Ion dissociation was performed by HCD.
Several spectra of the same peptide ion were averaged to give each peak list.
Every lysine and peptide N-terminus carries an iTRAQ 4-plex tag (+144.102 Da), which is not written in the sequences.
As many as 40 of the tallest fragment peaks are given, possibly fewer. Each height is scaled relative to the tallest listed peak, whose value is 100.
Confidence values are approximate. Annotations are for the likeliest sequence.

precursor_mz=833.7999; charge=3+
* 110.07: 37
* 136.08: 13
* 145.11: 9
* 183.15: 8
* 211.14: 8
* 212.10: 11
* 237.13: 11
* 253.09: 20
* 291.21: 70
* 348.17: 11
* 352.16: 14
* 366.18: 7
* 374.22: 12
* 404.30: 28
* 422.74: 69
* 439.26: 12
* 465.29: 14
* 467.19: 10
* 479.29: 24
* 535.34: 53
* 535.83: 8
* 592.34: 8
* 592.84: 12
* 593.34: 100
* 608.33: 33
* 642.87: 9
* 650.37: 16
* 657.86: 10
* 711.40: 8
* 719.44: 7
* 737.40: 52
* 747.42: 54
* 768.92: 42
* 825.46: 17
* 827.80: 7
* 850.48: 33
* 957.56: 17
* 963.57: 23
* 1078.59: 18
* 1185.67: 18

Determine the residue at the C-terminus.
Lysine (K).

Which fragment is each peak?
  291.21 y1 +K
  404.30 y2 +I
  535.34 y3 +M
  650.37 y4 +D
  737.40 y5 +S
  850.48 y6 +I
  963.57 y7 +L
  1078.59 y8 +D
  608.33 y9^2+ +H
  657.86 y10^2+ +V
  747.42 b5
  374.22 b5^2+
  422.74 b6^2+ +P
  957.56 b7 +L
  479.29 b7^2+
  535.83 b8^2+ +I
  1185.67 b9 +D
  593.34 b9^2+
  642.87 b10^2+ +V
  711.40 b11^2+ +H
  768.92 b12^2+ +D
  825.46 b13^2+ +L
  719.44 a5
  827.80 precursor-H2O^3+
  183.15 internal-PL-CO
  211.14 internal-PL
  237.13 internal-VH
  253.09 internal-HD
  352.16 internal-DVH
  366.18 internal-HDL
  439.26 internal-PLID
  467.19 internal-DVHD
  110.07 H immonium
  145.11 whole tag

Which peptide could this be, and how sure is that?
KGSGEPLIDVHDLISDMIK
Chance of being right: 99%

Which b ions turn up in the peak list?
b5, b6, b7, b8, b9, b10, b11, b12 and b13.

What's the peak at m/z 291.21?
m/z 291.21 is identified as y1, representing the last residue (K), charge 1+.

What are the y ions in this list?
y1, y2, y3, y4, y5, y6, y7, y8, y9 and y10.